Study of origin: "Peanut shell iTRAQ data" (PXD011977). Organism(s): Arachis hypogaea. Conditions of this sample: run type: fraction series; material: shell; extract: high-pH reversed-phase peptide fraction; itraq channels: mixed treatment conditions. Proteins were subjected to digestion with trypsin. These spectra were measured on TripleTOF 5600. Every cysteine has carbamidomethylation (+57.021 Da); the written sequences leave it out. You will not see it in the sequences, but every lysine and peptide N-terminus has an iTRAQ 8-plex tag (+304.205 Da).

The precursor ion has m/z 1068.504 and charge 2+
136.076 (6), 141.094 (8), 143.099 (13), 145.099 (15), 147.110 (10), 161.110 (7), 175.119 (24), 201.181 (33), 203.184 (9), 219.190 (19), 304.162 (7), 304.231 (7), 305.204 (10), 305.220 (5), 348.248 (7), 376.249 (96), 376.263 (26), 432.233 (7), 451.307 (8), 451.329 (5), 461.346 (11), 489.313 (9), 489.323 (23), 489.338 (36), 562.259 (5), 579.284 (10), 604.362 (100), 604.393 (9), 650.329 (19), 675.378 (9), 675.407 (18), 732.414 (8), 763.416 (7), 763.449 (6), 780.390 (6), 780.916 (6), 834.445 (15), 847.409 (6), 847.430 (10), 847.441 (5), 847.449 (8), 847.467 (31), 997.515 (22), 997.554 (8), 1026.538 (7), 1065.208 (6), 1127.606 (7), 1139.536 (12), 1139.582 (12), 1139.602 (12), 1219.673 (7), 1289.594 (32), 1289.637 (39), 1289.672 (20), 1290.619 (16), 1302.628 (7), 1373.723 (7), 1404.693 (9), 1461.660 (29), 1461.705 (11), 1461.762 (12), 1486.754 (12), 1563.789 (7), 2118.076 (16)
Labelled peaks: imm(Y) = 136.076 | y1 = 175.119 | y2 = 304.162 | b1 = 376.249 | a2 = 461.346 | b2 = 489.338 | y4-NH3 = 562.259 | y4 = 579.284 | b3 = 604.362 | y5 = 650.329 | b4 = 675.407 | b5 = 732.414 | y6 = 763.416 | y7 = 834.445 | b6 = 847.449 | y8 = 997.515 | b8 = 1139.536 | y10 = 1289.637 | b9 = 1302.628 | y12 = 1461.660 | b11 = 1486.754
Proposed peptides: {"AIDAGDYEYAIAFQER": 0.99}
Modifications: only the fixed ones | Molecular formula: C89[13C]7H142N23[15N]O31 | Intensity explained: 50% | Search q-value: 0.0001 | Order not shown by the fragments: Y7-E8, F13-Q14